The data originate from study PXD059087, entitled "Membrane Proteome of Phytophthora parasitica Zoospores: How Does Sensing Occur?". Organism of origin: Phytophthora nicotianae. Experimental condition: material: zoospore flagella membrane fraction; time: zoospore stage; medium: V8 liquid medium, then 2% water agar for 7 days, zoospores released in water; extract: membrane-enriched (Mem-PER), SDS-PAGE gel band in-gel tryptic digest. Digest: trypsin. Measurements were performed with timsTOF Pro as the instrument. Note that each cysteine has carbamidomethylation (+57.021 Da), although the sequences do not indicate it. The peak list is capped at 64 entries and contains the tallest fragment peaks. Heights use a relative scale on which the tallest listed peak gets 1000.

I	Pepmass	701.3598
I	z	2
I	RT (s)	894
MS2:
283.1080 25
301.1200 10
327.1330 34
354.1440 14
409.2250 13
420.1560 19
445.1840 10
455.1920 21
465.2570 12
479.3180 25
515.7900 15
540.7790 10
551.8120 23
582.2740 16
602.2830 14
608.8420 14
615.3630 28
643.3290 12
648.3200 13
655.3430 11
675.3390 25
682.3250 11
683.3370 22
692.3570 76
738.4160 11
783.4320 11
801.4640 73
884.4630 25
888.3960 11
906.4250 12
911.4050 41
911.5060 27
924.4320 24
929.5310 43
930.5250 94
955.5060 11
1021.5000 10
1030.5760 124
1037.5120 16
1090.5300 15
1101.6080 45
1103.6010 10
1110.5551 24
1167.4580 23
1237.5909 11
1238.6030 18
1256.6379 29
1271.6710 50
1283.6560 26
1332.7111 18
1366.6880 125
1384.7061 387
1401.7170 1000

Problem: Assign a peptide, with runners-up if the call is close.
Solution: EGNATQVSHLAFK
Confidence in the match: 99%

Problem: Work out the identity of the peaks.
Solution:
  615.3630 y5
  801.4640 y7
  929.5310 y8
  465.2570 y8(2+)
  1030.5760 y9
  515.7900 y9(2+)
  1101.6080 y10
  301.1200 b3
  924.4320 b9
  1037.5120 b10
  911.5060 y8-H2O
  283.1080 b3-H2O
  354.1440 b4-H2O
  455.1920 b5-H2O
  682.3250 b7-H2O
  906.4250 b9-H2O
  1090.5300 b11-H2O
  1237.5909 b12-H2O
  1238.6030 b12-NH3
  692.3570 p-H2O(2+)
  1401.7170 p
  409.2250 int. SHLA

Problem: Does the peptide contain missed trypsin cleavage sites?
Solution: None were missed.

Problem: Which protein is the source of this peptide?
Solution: AGC/RSK/RSK-UNCLASSIFIED protein kinase (L917_15977, W2KGA2), residues 501 to 513 (not unique: other genes encoding it, 1).